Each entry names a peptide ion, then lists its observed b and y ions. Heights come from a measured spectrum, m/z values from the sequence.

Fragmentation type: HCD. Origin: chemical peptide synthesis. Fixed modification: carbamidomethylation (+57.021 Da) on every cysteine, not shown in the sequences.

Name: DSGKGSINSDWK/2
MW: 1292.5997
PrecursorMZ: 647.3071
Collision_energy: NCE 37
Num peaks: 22
147.113 39 y1
203.066 11 b2
333.192 100 y2
388.183 4 b4
445.204 14 b5
448.219 11 y3
517.767 6 y9(2+)
532.236 14 b6
535.251 17 y4
546.278 6 y10(2+)
574.254 7 b11(2+)
589.794 11 y11(2+)
645.320 8 b7
649.294 21 y5
759.363 11 b8
762.378 10 y6
846.395 8 b9
849.410 17 y7
906.432 79 y8
961.422 18 b10
1034.526 5 y9
1091.548 5 y10

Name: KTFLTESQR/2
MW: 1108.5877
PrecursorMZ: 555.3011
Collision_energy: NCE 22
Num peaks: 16
175.119 7 y1
230.150 35 b2
303.178 3 y2
377.218 7 b3
390.210 16 y3
440.730 3 y7(2+)
490.302 18 b4
491.254 6 y8(2+)
519.252 16 y4
591.350 6 b5
620.300 53 y5
720.393 7 b6
733.384 28 y6
880.452 66 y7
935.483 3 b8
981.500 100 y8

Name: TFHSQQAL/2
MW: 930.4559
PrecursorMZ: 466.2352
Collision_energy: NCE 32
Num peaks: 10
132.102 100 y1
203.139 47 y2
301.140 32 b5(2+)
365.169 14 b6(2+)
386.182 61 b3
400.688 7 b7(2+)
473.214 22 b4
601.273 68 b5
729.331 69 b6
800.369 27 b7

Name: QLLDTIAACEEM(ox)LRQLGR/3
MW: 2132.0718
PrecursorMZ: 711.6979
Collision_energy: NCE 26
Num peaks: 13
242.150 21 b2
355.234 8 b3
470.261 3 b4
571.309 3 b5
574.298 3 y9(2+)
654.313 13 y10(2+)
689.832 38 y11(2+)
725.350 100 y12(2+)
781.893 33 y13(2+)
832.416 33 y14(2+)
889.930 54 y15(2+)
946.472 61 y16(2+)
1003.014 7 y17(2+)